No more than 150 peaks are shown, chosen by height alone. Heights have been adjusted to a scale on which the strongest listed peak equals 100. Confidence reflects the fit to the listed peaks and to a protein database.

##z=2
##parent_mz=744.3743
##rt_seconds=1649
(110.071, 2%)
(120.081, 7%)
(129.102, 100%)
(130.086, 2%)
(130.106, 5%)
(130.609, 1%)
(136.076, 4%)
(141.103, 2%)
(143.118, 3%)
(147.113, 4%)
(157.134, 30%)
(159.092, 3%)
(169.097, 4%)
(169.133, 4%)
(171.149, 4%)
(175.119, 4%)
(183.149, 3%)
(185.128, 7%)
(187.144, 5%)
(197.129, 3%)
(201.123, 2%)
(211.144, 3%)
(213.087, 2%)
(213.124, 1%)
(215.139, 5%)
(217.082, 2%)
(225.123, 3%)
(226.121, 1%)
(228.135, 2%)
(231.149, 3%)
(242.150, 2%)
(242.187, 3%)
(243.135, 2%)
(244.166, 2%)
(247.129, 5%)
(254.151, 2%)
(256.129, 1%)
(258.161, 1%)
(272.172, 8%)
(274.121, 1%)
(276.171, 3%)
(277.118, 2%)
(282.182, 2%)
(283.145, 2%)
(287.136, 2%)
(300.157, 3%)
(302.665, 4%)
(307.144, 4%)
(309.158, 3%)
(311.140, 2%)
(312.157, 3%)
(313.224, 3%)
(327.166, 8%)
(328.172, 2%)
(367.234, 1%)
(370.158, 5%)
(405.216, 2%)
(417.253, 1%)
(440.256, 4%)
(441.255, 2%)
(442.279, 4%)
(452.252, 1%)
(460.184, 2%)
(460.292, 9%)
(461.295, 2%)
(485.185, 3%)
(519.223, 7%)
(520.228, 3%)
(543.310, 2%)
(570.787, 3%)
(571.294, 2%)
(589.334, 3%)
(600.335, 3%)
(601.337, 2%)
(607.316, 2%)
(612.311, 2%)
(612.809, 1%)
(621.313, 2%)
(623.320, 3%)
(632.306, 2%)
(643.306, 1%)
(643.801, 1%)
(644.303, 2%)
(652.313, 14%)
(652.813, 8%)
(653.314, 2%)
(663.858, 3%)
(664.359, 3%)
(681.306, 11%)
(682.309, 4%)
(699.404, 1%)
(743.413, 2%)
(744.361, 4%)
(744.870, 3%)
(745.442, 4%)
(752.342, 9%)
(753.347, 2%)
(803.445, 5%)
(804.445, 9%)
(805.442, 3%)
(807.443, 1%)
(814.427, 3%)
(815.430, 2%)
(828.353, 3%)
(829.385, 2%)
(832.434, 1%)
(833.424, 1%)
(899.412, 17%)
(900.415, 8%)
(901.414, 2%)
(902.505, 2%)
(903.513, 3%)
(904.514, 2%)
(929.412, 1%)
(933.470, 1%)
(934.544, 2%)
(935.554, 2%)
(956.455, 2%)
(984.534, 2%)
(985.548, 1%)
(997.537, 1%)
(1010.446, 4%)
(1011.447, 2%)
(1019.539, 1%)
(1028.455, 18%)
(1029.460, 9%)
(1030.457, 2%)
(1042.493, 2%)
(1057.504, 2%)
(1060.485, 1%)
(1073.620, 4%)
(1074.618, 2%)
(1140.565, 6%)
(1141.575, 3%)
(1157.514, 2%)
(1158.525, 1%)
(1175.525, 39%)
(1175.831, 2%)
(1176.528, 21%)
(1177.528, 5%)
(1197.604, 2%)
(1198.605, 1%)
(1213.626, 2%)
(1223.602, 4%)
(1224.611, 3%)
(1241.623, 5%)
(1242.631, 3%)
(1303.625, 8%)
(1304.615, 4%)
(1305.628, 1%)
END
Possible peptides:
1. AIKFEFAPVDTID + a sodium ion in place of a proton (+21.982 Da) (site open) [high, 90%]
Peak assignments:
ion	m/z
immonium F	120.081
int. AP-CO	141.103
a2	157.134
int. AP	169.097
int. PV-CO	169.133
b2	185.128
int. TI-CO	187.144
int. PV	197.129
int. TI	215.139
int. IK	242.187
y2	247.129
int. KF	276.171
int. FE	277.118
b3	313.224
int. KFE	405.216
b4-H2O	442.279
b4	460.292
b4 iso1	461.295
y4	485.185
b10++	570.787
b10++ iso1	571.294
b5	589.334
b11-H2O++	612.311
b11-H2O++ iso1	612.809
b11++	621.313
y11-H2O++	643.306
y11-NH3++	643.801
y11-NH3++ iso1	644.303
y11++	652.313
y11++ iso1	652.813
y11++ iso2	653.314
y6	681.306
y6 iso1	682.309
y7	752.342
y7 iso1	753.347
b7	807.443
y8	899.412
y8 iso1	900.415
y8 iso2	901.414
y9-H2O	1010.446
y9-H2O iso1	1011.447
y9	1028.455
y9 iso1	1029.460
y9 iso2	1030.457
b10	1140.565
b10 iso1	1141.575
y10-H2O	1157.514
y10-H2O iso1	1158.525
y10	1175.525
y10 iso1	1176.528
y10 iso2	1177.528
a11	1213.626
b11-H2O	1223.602
b11-H2O iso1	1224.611
b11	1241.623
b11 iso1	1242.631
y11	1303.625

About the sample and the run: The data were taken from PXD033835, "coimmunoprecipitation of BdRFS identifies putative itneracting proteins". This one is from Brachypodium distachyon. Sample details: material: leaf; health: healthy; extract: co-immunoprecipitation eluate, in-gel trypsin digest. Digestion: trypsin. Instrument and fragmentation method: Q Exactive HF, HCD.